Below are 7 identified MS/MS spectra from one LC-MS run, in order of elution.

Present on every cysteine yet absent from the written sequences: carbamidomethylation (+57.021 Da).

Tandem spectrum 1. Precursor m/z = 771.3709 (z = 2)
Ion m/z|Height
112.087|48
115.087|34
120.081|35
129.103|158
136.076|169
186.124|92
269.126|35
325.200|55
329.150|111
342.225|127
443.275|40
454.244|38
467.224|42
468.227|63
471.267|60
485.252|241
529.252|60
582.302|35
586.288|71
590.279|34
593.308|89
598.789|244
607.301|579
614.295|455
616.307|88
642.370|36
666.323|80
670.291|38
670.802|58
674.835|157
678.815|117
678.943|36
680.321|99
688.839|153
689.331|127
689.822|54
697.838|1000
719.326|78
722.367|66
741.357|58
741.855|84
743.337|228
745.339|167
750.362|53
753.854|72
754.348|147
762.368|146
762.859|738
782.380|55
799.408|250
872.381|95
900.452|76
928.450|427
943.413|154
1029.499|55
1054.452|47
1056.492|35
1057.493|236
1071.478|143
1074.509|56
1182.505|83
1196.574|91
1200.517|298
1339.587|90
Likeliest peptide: GKREQAEEERYF
Estimated confidence: very high, 99%
Other possibilities: n/a
Modifications: none; Mass error: +0.1 ppm; Intensity explained: 67%; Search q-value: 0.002
Peak annotations:
112.087 → imm(R-NH3)
120.081 → imm(F)
136.076 → imm(Y)
186.124 → b2
325.200 → b3-NH3
329.150 → y2
342.225 → b3
443.275 → a4
454.244 → b4-NH3
468.227 → y3-NH3
471.267 → b4
485.252 → y3
529.252 → b9 2+
582.302 → b5-NH3
598.789 → b10-NH3 2+
607.301 → b10 2+
614.295 → y4
678.815 → y10 2+
680.321 → b11-NH3 2+
688.839 → b11 2+
743.337 → y5
762.368 → p-H2O 2+
762.859 → p-NH3 2+
782.380 → b7-NH3
799.408 → b7
872.381 → y6
900.452 → a8
928.450 → b8
943.413 → y7
1029.499 → a9
1054.452 → y8-NH3
1057.493 → b9
1071.478 → y8
1182.505 → y9-H2O
1196.574 → b10-NH3
1200.517 → y9
1339.587 → y10-NH3

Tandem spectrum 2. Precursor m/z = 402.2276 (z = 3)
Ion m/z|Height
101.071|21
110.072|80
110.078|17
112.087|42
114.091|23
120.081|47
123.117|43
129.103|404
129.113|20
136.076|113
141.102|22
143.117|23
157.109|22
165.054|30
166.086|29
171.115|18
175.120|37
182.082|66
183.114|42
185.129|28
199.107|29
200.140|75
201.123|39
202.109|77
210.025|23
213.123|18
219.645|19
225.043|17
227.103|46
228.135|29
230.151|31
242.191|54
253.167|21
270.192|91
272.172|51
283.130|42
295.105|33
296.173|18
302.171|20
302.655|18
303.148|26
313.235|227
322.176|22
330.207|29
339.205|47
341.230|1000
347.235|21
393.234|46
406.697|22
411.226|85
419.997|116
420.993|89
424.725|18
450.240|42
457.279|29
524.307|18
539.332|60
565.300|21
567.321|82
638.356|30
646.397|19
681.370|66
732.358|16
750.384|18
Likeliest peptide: RLAPENLKTY
Estimated confidence: very high, 99%
Other possibilities: n/a
Modifications: none; Mass error: -0.2 ppm; Intensity explained: 56%; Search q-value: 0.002
Peak annotations:
112.087 → imm(R-NH3)
129.113 → a1
136.076 → imm(Y)
171.115 → b3 2+
182.082 → y1
185.129 → int LA
199.107 → int PE-CO
200.140 → int NL-CO
219.645 → b4 2+
227.103 → int PE
228.135 → int NL
230.151 → int KT
253.167 → b2-NH3
270.192 → b2
283.130 → y2
313.235 → a3
341.230 → b3
411.226 → y3
457.279 → int NLKT
524.307 → y4
539.332 → a5
567.321 → b5
638.356 → y5
681.370 → b6

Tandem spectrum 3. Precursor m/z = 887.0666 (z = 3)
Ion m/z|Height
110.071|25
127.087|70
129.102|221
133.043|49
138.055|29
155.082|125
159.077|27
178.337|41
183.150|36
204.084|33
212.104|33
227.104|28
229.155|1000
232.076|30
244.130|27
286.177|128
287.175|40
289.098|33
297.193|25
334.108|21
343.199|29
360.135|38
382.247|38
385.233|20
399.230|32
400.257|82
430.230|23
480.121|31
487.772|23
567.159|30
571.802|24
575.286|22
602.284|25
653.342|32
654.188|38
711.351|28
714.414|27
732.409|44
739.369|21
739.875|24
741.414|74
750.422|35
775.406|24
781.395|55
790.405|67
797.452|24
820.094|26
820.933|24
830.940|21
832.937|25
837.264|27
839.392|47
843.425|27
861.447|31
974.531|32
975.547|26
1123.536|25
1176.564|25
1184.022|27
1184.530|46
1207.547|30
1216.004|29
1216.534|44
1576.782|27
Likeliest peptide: GTKIKDAM(+15.99)ICAGASGVSSCM(+15.99)GDSGGPL
Estimated confidence: very high, 99%
Other possibilities: n/a
Modifications: oxidation on M8 and oxidation on M20; Mass error: +0.8 ppm; Intensity explained: 61%; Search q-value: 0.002
Peak annotations:
127.087 → int GP-CO
133.043 → imm(C(cam))
155.082 → int GP
159.077 → b2
212.104 → int GGP
229.155 → y2
232.076 → int CA
244.130 → int KD
286.177 → y3
287.175 → b3
289.098 → int CAG
334.108 → int DAM(+15.99)
343.199 → y4
360.135 → int CAGA
382.247 → b4-H2O
400.257 → b4
430.230 → y5
480.121 → int CM(+15.99)GD
487.772 → b9 2+
602.284 → y7
714.414 → b7
739.369 → b15 2+
739.875 → b15 2+ iso1
797.452 → b8-CH4SO
843.425 → b8-H2O
861.447 → b8
974.531 → b9
1216.004 → b25 2+
1576.782 → b16

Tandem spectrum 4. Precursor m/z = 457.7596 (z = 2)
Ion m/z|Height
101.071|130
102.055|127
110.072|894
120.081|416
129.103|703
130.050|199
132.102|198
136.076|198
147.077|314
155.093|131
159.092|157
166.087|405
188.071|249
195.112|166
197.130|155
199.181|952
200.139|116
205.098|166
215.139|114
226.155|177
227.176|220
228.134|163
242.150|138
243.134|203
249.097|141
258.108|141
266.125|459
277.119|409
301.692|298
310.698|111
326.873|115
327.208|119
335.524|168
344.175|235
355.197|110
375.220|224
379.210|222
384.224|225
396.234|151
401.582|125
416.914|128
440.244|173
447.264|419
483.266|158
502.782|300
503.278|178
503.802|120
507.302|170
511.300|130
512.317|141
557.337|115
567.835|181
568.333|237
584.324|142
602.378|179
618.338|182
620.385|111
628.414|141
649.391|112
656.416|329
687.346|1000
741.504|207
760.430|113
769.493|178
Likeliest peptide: HQLKLEF
Estimated confidence: high, 90%
Other possibilities: n/a
Modifications: none; Mass error: +2.7 ppm; Intensity explained: 30%; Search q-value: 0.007
Peak annotations:
101.071 → imm(Q)
102.055 → imm(E)
110.072 → imm(H)
120.081 → imm(F)
166.087 → y1
249.097 → b2-NH3
266.125 → b2
277.119 → y2-H2O
301.692 → b5-H2O 2+
310.698 → b5 2+
375.220 → b6 2+
379.210 → b3
507.302 → b4
602.378 → b5-H2O
620.385 → b5
649.391 → y5
760.430 → y6-NH3

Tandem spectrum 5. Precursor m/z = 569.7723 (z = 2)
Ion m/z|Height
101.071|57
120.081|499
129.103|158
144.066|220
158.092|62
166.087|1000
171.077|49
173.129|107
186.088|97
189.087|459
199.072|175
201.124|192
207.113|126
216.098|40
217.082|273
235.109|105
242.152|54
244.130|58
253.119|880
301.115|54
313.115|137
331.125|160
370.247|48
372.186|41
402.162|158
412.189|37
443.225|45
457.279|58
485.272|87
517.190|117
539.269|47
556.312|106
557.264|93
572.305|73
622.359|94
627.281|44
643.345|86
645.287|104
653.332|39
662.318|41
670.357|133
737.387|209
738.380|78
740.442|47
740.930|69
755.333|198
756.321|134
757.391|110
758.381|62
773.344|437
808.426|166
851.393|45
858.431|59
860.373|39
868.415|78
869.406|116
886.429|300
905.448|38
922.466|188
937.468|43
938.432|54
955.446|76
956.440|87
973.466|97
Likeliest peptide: DTNADKQLSF
Estimated confidence: very high, 99%
Other possibilities: n/a
Modifications: none; Mass error: -0.1 ppm; Intensity explained: 80%; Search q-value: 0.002
Peak annotations:
101.071 → imm(Q)
120.081 → imm(F)
158.092 → int NA-CO
166.087 → y1
173.129 → int LS-CO
186.088 → int NA
189.087 → a2
199.072 → b2-H2O
201.124 → int LS
216.098 → int TN
217.082 → b2
235.109 → y2-H2O
242.152 → int QL
244.130 → int DK
253.119 → y2
301.115 → int NAD
313.115 → b3-H2O
331.125 → b3
370.247 → int KQL
372.186 → int DKQ
402.162 → b4
443.225 → int ADKQ
457.279 → int KQLS
485.272 → int DKQL
517.190 → b5
622.359 → y5
627.281 → b6-H2O
645.287 → b6
737.387 → y6
755.333 → b7-H2O
756.321 → b7-NH3
773.344 → b7
808.426 → y7
858.431 → a8
868.415 → b8-H2O
869.406 → b8-NH3
886.429 → b8
922.466 → y8
955.446 → b9-H2O
956.440 → b9-NH3
973.466 → b9

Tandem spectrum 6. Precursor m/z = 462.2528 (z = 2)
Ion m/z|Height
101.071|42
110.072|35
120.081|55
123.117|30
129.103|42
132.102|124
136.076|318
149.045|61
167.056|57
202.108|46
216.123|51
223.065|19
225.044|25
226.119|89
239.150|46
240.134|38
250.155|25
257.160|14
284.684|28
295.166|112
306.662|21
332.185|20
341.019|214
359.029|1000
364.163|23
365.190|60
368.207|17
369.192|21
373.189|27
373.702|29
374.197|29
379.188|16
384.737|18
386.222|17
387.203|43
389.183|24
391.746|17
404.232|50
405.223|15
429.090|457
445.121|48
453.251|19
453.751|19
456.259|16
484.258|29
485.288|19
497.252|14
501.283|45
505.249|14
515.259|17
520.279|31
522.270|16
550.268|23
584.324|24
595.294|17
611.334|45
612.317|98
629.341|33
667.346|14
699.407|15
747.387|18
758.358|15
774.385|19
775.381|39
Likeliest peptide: QKFPQYL
Estimated confidence: high, 90%
Other possibilities: n/a
Modifications: none; Mass error: -0.2 ppm; Intensity explained: 32%; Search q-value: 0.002
Peak annotations:
101.071 → a1
120.081 → imm(F)
132.102 → y1
136.076 → imm(Y)
239.150 → b2-H2O
240.134 → b2-NH3
257.160 → b2
295.166 → y2
306.662 → b5-NH3 2+
373.189 → int FPQ
386.222 → b3-H2O
387.203 → b3-NH3
389.183 → int PQY
404.232 → b3
453.251 → p-H2O 2+
453.751 → p-H2O 2+ iso1
484.258 → b4-NH3
501.283 → b4
520.279 → y4
611.334 → b5-H2O
612.317 → b5-NH3
629.341 → b5
667.346 → y5
775.381 → b6-NH3

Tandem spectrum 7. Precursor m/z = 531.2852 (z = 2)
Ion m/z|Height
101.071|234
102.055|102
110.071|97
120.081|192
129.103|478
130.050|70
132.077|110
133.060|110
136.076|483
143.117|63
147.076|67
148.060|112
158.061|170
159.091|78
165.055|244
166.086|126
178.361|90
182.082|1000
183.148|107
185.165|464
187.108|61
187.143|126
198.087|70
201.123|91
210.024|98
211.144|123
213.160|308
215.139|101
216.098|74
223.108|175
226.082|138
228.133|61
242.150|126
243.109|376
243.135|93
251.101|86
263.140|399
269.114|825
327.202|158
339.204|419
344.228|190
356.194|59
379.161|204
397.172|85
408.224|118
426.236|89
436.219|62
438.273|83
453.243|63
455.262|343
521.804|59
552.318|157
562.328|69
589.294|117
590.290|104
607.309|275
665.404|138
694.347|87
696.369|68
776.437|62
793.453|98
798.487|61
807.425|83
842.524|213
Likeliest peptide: VLNQPLQSY
Estimated confidence: very high, 99%
Other possibilities: n/a
Modifications: none; Mass error: +0.5 ppm; Intensity explained: 59%; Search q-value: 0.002
Peak annotations:
101.071 → imm(Q)
136.076 → imm(Y)
182.082 → y1
183.148 → int PL-CO
185.165 → a2
198.087 → int QS-H2O
211.144 → int PL
213.160 → b2
216.098 → int QS
228.133 → int LN
242.150 → int LQ
243.109 → int NQ
251.101 → y2-H2O
269.114 → y2
327.202 → b3
339.204 → int QPL
356.194 → int LNQ
379.161 → y3-H2O
397.172 → y3
426.236 → int PLQS
453.243 → int LNQP
455.262 → b4
552.318 → b5
589.294 → y5-H2O
607.309 → y5
665.404 → b6
776.437 → b7-NH3
793.453 → b7

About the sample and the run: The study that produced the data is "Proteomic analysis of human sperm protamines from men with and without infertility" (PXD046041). Sample from Homo sapiens. Sample conditions: material: sperm; extract: acid-extracted protamines, gel bands of protamine 1 and 2. The proteins had been digested by chymotrypsin. Spectrometer: Orbitrap Fusion Lumos.